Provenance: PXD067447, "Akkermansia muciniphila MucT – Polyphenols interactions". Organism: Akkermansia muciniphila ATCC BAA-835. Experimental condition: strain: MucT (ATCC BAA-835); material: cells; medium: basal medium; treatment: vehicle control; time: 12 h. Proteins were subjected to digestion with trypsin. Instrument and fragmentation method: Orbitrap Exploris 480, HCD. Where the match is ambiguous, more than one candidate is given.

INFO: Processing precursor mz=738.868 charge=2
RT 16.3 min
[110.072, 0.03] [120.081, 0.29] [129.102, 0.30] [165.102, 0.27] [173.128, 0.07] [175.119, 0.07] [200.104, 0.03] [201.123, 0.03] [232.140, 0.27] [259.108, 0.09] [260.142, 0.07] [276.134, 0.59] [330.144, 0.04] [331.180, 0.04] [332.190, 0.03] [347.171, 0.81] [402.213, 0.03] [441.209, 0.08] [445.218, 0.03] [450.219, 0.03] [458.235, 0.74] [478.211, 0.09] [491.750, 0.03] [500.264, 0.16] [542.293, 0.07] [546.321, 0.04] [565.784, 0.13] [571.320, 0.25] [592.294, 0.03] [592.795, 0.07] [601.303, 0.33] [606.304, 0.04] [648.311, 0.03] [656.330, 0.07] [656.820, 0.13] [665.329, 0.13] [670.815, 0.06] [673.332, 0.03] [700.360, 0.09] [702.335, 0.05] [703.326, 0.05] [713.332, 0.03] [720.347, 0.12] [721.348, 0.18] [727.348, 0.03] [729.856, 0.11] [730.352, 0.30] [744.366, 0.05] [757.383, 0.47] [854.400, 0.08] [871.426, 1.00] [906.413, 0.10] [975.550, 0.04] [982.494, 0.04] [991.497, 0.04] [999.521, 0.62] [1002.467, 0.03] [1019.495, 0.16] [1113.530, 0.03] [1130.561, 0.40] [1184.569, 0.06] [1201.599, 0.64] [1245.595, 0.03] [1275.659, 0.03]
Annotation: 120.081 (immonium F) | 175.119 (y1) | 200.104 (int(QA)) | 232.140 (y2) | 259.108 (b2-NH3) | 260.142 (int(MK)) | 276.134 (b2) | 330.144 (b3-NH3) | 331.180 (int(AMK)) | 347.171 (b3) | 441.209 (y4-NH3) | 450.219 (a4) | 458.235 (y4) | 478.211 (b4) | 491.750 (y9-NH3^2) | 500.264 (y9^2) | 565.784 (y10^2) | 571.320 (y5) | 592.294 (y11-H2O^2) | 592.795 (y11-NH3^2) | 601.303 (y11^2) | 606.304 (b5) | 656.330 (y12-H2O^2) | 656.820 (y12-NH3^2) | 665.329 (y12^2) | 700.360 (y6) | 702.335 (b6-H2O) | 703.326 (b6-NH3) | 720.347 (b6) | 729.856 (p-H2O^2) | 730.352 (p-NH3^2) | 757.383 (y7) | 854.400 (y8-NH3) | 871.426 (y8) | 906.413 (b8) | 982.494 (y9-NH3) | 991.497 (a9) | 999.521 (y9) | 1002.467 (b9-NH3) | 1019.495 (b9) | 1113.530 (y10-NH3) | 1130.561 (y10) | 1184.569 (y11-NH3) | 1201.599 (y11) | 1245.595 (b11)
Sequences that fit: {"FQAMKNGEIPEGR": 0.99}
Modifications: none | Elemental formula: C63H101N19O20S | Share of listed intensity explained: 87% | Bonds covered: 11 of 12 | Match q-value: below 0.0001 | From protein: Glutamine--tRNA ligase (glnS, B2UNE7) | Taxon: Akkermansia muciniphila | Neutral mass: 1475.721 Da
Probably co-isolated: TVDNATQTVTIANK, charge 2, m/z 738.39; its peaks: 201.123 (b2) | 332.190 (y3) | 546.321 (y5) | 975.550 (y9) | 1275.659 (y12)